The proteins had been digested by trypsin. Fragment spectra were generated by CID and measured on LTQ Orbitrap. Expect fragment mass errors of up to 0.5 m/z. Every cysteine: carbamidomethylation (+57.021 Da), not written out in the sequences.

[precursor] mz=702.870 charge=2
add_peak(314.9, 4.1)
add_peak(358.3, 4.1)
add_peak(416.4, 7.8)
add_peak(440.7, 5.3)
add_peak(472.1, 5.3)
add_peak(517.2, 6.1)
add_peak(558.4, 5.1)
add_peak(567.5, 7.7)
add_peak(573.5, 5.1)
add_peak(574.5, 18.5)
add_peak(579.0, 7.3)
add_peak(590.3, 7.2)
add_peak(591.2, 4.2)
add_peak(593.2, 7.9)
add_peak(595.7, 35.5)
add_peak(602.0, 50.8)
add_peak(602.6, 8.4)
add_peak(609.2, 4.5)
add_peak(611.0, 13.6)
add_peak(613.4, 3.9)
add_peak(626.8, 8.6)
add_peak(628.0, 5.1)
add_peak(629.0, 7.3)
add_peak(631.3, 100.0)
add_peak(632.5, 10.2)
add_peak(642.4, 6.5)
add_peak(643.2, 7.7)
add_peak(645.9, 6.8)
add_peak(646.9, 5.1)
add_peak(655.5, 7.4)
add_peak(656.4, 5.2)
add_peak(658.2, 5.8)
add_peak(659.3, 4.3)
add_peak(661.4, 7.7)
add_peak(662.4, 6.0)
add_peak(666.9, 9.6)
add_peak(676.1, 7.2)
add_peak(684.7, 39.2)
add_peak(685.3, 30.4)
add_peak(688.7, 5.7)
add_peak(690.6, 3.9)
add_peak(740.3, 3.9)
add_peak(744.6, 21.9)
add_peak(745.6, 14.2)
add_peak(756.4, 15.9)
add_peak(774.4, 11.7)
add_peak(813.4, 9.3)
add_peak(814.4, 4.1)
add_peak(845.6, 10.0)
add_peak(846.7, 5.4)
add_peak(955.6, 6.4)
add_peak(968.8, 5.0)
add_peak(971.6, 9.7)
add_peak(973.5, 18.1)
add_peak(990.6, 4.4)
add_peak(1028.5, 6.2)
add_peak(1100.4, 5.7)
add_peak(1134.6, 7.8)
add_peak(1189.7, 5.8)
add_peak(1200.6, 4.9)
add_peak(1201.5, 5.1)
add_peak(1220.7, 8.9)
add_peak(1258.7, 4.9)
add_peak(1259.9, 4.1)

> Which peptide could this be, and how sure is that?
IASCQTLGGTGALR
Assignment confidence: very strong

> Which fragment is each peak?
{"y4": 416.4, "y11++": 567.5, "y6": 574.5, "y12-H2O++": 602.0, "y12++": 611.0, "y7-H2O": 613.4, "y7": 631.3, "y7 isotope": 632.5, "b6": 661.4, "y8": 744.6, "b7-H2O": 756.4, "b7": 774.4, "b8-H2O": 813.4, "y9": 845.6, "y9 isotope": 846.7, "y10-H2O": 955.6, "b10-H2O": 971.6, "y10": 973.5, "y12": 1220.7}

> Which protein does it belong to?
aspartate transaminase (Tb11.02.2740, Q385Q9), residues 84 to 97.

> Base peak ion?
m/z 631.3, ion y7, the last 7 residues (GGTGALR), charge 1+.

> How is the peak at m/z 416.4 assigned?
m/z 416.4 represents y4, namely the last 4 residues (GALR), charge 1+.